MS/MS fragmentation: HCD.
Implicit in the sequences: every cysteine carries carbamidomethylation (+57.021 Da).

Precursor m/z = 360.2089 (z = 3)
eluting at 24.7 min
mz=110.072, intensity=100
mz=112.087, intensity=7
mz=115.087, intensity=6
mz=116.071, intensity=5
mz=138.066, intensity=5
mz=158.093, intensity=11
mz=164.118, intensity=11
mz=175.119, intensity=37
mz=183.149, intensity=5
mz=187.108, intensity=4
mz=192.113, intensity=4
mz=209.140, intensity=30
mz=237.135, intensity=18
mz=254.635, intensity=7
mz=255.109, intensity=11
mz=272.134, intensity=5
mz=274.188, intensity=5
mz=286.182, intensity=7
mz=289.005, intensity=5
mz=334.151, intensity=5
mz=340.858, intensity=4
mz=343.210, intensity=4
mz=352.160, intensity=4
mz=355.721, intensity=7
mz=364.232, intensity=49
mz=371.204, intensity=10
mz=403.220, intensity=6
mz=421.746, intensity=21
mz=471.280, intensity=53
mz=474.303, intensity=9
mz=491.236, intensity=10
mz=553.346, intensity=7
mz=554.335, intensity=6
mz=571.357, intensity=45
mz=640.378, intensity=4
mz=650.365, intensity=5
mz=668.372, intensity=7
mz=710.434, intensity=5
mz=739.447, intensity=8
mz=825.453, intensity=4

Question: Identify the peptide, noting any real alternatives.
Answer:
1. HVDRPLSVR [0.99]

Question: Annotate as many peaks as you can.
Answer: 175.119 -> y1, 274.188 -> y2, 474.303 -> y4, 571.357 -> y5, 286.182 -> y5(2+), 364.232 -> y6(2+), 421.746 -> y7(2+), 471.280 -> y8(2+), 237.135 -> b2, 352.160 -> b3, 254.635 -> b4(2+), 403.220 -> b7(2+), 158.093 -> y1-17, 343.210 -> y3-18, 553.346 -> y5-18, 554.335 -> y5-17, 710.434 -> y6-17, 355.721 -> y6-17(2+), 825.453 -> y7-17, 334.151 -> b3-18, 491.236 -> b4-17, 209.140 -> a2, 187.108 -> internal-SV, 272.134 -> internal-DR, 371.204 -> internal-VDR, 110.072 -> Imm-H, 112.087 -> Imm-R-17

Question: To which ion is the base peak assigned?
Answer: It is Imm-H at m/z 110.072: the immonium ion of histidine.

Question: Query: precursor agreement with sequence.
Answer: Expected m/z 360.2087; deviation +0.5 ppm.

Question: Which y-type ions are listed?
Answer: y1, y2, y4, y5, y6, y7 and y8.

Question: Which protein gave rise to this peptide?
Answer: Platelet-derived growth factor receptor beta (PDGFRB, P09619), residues 499 to 507.